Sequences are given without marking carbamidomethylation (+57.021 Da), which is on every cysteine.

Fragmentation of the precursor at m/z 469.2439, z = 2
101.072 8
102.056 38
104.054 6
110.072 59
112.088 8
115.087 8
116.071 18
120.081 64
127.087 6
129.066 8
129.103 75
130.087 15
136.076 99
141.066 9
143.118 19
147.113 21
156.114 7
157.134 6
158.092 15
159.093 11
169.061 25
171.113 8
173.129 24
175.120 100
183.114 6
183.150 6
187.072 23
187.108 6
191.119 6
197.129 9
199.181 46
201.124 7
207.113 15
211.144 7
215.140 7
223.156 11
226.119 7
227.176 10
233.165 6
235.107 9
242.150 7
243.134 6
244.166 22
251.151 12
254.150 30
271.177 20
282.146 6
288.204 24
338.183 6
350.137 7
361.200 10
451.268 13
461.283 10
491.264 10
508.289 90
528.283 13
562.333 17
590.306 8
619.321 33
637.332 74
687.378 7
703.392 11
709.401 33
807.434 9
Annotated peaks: 102.056 a1, 112.088 imm R-NH3, 136.076 imm Y, 143.118 int. GI-CO, 158.092 y1-NH3, 169.061 b2-H2O, 171.113 int. GI, 175.120 y1, 187.072 b2, 215.140 int. IE-CO, 243.134 int. IE, 271.177 y2-NH3, 282.146 b3-H2O, 288.204 y2, 350.137 int. EGY, 451.268 y3, 491.264 y4-NH3, 508.289 y4, 619.321 y5-H2O, 637.332 y5, 807.434 y7
Candidate peptides:
* EGIEGYIR via the M+1 peak, fairly high, 90%
* YALQTWR, very low, 5%
Modified residues: none
Explained intensity: 48%
Backbone bonds with an ion: 7 of 7
Observed mass: 936.473 Da (M+1 peak)
Stretches of unproven order: none

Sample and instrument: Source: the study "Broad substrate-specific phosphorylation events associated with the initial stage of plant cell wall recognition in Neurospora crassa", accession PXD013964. Taxon: Neurospora crassa. Experimental condition: strain: FGSC 2489; genotype: wild type; medium: Vogel's salts, pre-grown on 2% sucrose; treatment: cellobiose; dose: 0.5%; time: 2 minute. Digestion of the proteins employed trypsin. The experiment used Q Exactive as its mass spectrometer.